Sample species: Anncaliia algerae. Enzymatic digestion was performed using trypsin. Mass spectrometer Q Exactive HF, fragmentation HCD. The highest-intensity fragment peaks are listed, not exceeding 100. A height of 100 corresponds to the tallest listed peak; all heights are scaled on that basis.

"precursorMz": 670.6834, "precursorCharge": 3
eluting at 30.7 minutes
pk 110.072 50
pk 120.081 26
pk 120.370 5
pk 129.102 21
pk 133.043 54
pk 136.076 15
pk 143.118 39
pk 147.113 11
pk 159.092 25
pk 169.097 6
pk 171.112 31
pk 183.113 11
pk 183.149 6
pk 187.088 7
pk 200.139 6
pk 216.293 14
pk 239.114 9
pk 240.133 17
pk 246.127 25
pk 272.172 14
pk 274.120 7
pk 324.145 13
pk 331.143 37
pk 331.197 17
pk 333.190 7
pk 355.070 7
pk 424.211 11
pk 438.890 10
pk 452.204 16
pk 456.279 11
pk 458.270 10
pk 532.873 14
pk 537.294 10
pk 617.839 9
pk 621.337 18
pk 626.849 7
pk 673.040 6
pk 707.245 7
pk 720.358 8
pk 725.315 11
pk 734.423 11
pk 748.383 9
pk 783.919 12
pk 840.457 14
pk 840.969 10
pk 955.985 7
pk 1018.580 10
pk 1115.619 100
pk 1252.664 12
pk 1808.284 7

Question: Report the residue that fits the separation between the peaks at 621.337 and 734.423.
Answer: The spacing comes out at 113.086. That corresponds to leucine or isoleucine (L/I), residue mass 113.084.

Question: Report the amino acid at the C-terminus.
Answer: The residue is arginine (R).

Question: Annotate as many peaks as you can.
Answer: y2 at 272.17, y4 at 458.27, y5 at 621.34, y6 at 734.42, y9 at 1018.58, y10 at 1115.62, y11 at 1252.66, y11^2+ at 626.85, y14^2+ at 783.92, y15^2+ at 840.46, y17^2+ at 955.99, b2 at 171.11, b3 at 331.14, y11-18^2+ at 617.84, a2 at 143.12, int PA at 169.10, int C(+57.02)I-28 at 246.13, int C(+57.02)I at 274.12, int WH at 324.15, int GAWH at 452.20, imm. H at 110.07, imm. C(cam) at 133.04, imm. Y at 136.08, imm. W at 159.09

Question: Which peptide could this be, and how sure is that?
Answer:
1. VAC(+57.02)IGAWHPANVLYSVPR, very strong